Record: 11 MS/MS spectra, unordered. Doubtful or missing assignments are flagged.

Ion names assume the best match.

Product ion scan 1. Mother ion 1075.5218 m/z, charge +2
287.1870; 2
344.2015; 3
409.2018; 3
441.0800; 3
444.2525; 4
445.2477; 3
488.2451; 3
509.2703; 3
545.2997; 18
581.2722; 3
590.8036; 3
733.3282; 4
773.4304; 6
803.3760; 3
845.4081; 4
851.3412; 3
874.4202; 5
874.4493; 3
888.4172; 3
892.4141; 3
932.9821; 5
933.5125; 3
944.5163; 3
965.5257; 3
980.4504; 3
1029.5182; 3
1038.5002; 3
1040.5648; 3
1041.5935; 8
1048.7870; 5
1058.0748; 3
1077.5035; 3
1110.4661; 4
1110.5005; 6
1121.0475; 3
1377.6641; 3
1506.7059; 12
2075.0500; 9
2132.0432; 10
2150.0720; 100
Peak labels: 444.25 y5, 545.30 y6 +T, 1040.56 y11, 733.33 b7, 1110.50 b10 +FET, 1377.66 b13 +PGI, 1506.71 b14 +E, 803.38 b15^2+ +V, 2075.05 b20, 845.41 b16-NH3^2+, 1029.52 b20-NH3^2+, 2150.07 precursor
ID: TPGHPENFETPGIEVTTGPLG (90%)

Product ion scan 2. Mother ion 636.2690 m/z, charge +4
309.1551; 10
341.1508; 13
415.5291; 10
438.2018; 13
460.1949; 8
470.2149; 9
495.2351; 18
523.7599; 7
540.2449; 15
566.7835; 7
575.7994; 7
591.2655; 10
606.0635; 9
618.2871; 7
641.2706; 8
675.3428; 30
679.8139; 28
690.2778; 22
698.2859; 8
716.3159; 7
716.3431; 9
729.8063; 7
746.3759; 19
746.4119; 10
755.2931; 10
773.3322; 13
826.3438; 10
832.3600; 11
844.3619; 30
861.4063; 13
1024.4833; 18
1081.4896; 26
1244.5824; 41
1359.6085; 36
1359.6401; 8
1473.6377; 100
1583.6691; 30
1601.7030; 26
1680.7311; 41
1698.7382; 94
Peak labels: 675.34 y5, 746.38 y6 +A, 861.41 y7 +D, 1024.48 y8 +Y, 1081.49 y9 +G, 1244.58 y10 +Y, 415.53 y10^3+, 679.81 y12^2+ +GG, 1473.64 y13 +D, 1601.70 y14 +Q, 1698.74 y15 +P, 495.24 b5, 773.33 b7 +YD, 844.36 b8 +A, 1583.67 y14-H2O, 1680.73 y15-H2O, 641.27 b6-NH3, 755.29 b7-H2O, 826.34 b8-H2O, 341.15 int(PNE), 438.20 int(PPNE), 690.28 int(PNEYDA)
ID: GPPNEYDAPQDGGYGYDAPHEHR (90%)

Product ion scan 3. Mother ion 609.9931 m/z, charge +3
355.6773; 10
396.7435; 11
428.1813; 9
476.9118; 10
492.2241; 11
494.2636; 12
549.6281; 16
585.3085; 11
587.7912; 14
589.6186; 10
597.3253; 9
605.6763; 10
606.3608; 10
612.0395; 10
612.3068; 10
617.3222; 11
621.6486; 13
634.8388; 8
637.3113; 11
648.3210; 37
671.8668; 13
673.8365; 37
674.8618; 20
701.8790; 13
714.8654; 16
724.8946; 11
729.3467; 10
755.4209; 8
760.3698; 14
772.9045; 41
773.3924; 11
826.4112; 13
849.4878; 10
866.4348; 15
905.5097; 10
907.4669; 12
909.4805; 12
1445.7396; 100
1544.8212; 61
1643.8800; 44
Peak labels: none made
ID: not identified

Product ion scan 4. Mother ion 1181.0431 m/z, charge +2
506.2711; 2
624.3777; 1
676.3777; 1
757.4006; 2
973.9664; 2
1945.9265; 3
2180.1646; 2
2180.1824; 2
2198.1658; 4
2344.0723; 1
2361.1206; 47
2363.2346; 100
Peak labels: none made
ID: none found

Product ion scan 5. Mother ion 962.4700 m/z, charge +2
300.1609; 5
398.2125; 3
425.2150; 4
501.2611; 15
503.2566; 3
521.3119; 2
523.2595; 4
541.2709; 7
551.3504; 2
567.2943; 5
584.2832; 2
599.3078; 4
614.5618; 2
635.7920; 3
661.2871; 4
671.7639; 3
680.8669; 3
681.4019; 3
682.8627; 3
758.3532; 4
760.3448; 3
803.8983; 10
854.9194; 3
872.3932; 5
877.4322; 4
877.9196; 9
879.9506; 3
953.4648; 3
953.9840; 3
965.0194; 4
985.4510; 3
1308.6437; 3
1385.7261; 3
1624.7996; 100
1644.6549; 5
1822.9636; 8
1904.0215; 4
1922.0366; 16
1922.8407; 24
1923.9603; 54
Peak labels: 501.26 y4, 661.29 y5 +C(cam), 758.35 y6 +P, 872.39 y7 +N, 985.45 y8 +I, 1624.80 y15, 877.43 y16^2+ +E, 300.16 b2 +(cam)-LE, 541.27 b5 +PSG, 803.90 y15-H2O^2+, 523.26 b5-H2O, 953.46 precursor-H2O^2+, 953.98 precursor-NH3^2+, 1923.96 precursor
ID: (cam)-LEPSGPISTINPC(cam)PPC(cam)K (40%)

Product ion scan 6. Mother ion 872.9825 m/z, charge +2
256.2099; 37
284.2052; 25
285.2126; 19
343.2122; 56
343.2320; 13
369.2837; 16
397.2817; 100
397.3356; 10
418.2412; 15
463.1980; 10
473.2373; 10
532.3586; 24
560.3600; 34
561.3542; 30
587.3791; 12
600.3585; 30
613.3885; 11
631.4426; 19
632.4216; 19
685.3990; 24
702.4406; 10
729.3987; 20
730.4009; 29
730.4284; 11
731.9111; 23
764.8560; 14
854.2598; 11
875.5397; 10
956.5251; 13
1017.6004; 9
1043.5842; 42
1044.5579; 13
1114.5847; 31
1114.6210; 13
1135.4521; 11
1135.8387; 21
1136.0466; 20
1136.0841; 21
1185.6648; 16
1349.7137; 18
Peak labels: 343.21 y3 +PAR, 600.36 y6 +SGI, 729.40 y7 +E, 956.53 y9 +NL, 1114.58 y11 +AS, 284.21 b2 +(cam)-LL, 397.28 b3 +I, 560.36 b4 +Y, 613.39 b5-H2O, 369.28 a3, 532.36 a4
ID: (cam)-LLIYAASNLESGIPAR (40%)

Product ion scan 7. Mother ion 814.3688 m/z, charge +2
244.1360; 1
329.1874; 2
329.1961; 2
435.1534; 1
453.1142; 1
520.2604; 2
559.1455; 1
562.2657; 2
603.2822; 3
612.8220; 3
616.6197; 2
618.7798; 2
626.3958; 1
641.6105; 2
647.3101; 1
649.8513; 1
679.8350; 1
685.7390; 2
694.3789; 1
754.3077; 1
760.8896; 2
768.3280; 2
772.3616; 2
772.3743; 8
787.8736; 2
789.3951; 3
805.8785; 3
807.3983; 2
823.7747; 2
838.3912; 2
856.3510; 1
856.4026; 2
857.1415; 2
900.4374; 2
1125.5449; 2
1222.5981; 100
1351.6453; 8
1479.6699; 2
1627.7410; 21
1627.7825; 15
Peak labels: 329.20 y3 +GPR, 772.36 y7, 900.44 y8 +Q, 1125.54 y10 +PQ, 1222.60 y11 +P, 1351.65 y12 +E, 856.40 b7, 603.28 y11-NH3^2+, 838.39 b7-H2O, 805.88 precursor-NH3^2+
ID: EFEPPQQGEQEGPR (90%)

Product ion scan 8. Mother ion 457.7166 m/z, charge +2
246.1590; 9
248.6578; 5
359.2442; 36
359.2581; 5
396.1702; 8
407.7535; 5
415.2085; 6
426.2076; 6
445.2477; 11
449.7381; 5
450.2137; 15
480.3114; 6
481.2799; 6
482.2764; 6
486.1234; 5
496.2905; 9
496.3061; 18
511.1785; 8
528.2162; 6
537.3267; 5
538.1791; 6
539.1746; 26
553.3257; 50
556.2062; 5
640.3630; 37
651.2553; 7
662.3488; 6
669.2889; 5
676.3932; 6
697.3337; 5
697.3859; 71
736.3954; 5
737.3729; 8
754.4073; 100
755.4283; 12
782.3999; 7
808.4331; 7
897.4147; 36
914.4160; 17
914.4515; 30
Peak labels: 246.16 y2 +AR, 359.24 y3 +L, 496.31 y4 +H, 248.66 y4^2+, 553.33 y5 +G, 640.36 y6 +S, 697.39 y7 +G, 754.41 y8 +G, 556.21 b6, 669.29 b7 +L, 736.40 y8-H2O, 737.37 y8-NH3
ID: C(cam)GGSGHLAR (99%)

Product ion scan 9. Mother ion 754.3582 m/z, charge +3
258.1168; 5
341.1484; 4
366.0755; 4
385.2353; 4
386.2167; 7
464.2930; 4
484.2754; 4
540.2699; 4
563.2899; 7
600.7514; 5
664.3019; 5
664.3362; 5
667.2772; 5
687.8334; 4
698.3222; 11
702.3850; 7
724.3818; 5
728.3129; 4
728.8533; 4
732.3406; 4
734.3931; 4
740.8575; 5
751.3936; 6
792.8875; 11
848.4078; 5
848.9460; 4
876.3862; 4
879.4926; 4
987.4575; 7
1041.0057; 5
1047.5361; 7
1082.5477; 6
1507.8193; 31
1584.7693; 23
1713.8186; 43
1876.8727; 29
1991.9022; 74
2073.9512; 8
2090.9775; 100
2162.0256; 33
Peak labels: 751.39 y7, 879.49 y8 +K, 664.34 y12^2+, 728.85 y13^2+ +E, 1584.77 y14 +Q, 792.89 y14^2+, 1713.82 y15 +E, 1876.87 y16 +Y, 1991.90 y17 +D, 2090.98 y18 +V, 2162.03 y19 +A, 848.41 y15-H2O^2+, 987.46 y17-H2O^2+, 2073.95 y18-NH3
ID: VAVDYEQEMETSKTSSSIEK (90%)

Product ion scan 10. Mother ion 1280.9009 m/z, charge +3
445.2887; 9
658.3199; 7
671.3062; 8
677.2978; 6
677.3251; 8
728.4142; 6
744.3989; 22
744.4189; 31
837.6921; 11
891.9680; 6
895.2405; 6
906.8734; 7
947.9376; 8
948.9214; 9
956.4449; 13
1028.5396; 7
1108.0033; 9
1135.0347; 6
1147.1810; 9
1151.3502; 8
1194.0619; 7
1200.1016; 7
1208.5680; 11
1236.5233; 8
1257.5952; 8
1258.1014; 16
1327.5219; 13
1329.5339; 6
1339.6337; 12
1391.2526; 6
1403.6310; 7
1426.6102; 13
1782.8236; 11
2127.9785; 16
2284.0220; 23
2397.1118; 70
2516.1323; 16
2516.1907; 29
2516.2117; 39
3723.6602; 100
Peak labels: 1327.52 y11, 1426.61 y12 +V, 445.29 b4, 744.40 b7 +NGQ, 1782.82 b16, 2284.02 b21-H2O, 2397.11 b22-H2O
ID: LFALNGQPNEEDEDPLESESSIVYDDEEENSEVV (60%)

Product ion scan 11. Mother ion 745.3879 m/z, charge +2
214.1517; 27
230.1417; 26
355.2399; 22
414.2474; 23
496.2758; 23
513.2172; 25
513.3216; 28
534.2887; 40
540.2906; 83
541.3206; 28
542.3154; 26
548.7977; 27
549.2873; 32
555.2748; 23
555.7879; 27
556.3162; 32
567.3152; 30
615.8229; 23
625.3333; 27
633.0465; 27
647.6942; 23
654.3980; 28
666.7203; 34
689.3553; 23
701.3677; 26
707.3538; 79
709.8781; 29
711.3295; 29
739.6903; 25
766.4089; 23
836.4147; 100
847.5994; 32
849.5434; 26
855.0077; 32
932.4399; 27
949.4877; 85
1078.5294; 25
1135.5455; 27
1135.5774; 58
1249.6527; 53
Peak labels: 549.29 y4, 707.35 y6 +GT, 836.41 y7 +E, 949.49 y8 +I, 1078.53 y9 +E, 1135.55 y10 +G, 355.24 b3 +(cam)-ALL, 654.40 b6 +GEI, 689.36 y6-H2O, 615.82 y11-H2O^2+, 214.15 a2
ID: (cam)-ALLGEIEGTC(cam)ITR (30%)

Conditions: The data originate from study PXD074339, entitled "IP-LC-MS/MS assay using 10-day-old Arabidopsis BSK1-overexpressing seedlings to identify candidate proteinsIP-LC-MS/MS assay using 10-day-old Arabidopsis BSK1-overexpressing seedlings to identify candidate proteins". The sample is from Arabidopsis thaliana. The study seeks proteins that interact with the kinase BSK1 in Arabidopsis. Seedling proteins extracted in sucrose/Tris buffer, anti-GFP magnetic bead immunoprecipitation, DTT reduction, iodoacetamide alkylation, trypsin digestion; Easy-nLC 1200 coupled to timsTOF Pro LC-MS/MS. Sample details: material: seedlings; time: 10 days; extract: anti-GFP immunoprecipitation. Peptides were generated by digestion with trypsin. The fragmentation method was CID, and the measurements were made on timsTOF Pro.